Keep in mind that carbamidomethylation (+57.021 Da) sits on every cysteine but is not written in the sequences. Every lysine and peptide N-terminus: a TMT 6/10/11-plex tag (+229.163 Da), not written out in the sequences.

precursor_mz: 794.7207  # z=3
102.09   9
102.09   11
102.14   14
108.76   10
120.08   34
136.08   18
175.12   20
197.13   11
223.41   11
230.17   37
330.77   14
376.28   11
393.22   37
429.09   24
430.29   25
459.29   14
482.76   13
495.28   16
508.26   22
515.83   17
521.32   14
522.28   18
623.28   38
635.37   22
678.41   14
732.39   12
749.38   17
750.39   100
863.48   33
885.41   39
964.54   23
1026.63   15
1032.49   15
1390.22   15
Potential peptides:
#1 EYLDLTASNNFYVDDFAR (99%)
Chemical formula: C105[13C]4H157N24[15N]O35; Calculated mass: 2381.1378 Da; Matched intensity: 60%; Cleavages seen: 10 of 17
Matched peaks: 120.08: imm. F, 136.08: imm. Y, 175.12: y1, 230.17: tag ion, 393.22: y3, 508.26: y4, 522.28: b2, 623.28: y5, 635.37: b3, 732.39: b4-H2O, 750.39: b4, 863.48: b5, 885.41: y7, 1032.49: y8

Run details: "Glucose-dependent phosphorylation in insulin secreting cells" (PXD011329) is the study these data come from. The sample was sourced from Rattus norvegicus. The sample: strain: INS-1E; material: cell lysate; medium: Krebs-Ringer bicarbonate HEPES buffer; multiplexed conditions: high glucose 16.7 mM and low glucose 2.5 mM at 5, 30 and 60 min. The protein sample was treated with trypsin for digestion. Spectrometer: LTQ Orbitrap Elite.